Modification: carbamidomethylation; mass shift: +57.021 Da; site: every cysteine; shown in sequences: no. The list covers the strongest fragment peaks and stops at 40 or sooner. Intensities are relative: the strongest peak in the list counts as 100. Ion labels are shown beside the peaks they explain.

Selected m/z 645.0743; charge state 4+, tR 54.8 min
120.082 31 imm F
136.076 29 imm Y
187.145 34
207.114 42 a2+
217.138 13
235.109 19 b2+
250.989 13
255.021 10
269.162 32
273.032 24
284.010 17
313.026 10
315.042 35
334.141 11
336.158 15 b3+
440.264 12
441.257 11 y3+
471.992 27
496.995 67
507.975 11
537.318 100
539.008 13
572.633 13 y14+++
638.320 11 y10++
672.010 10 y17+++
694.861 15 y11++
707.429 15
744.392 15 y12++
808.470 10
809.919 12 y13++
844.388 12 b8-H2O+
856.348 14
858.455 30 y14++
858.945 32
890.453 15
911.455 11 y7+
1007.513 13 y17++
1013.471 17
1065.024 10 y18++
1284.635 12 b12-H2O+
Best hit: AYTIDPSNPMVLNHLAN[+0.9840]HFFFK (good); alternatively AYTIDPSNPMVLN[+0.9840]HLANHFFFK (speculative)
Localization is not certain.
PTMs: deamidation on N17 | Formula: C121H173N29O32S | Precursor mass error: +6.2 ppm | Cleavages seen: 11 of 21 | Source protein: RNA polymerase-associated protein CTR9 homolog (CTR9, Q6PD62) | Species: Homo sapiens | Precursor neutral mass: 2576.268 Da | Order taken from the database: A1-Y2, P6-N8, N13-L15, A16-F19, F20-K22

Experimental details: Sample: Homo sapiens. The proteins had been digested by trypsin. Fragmentation was done with HCD.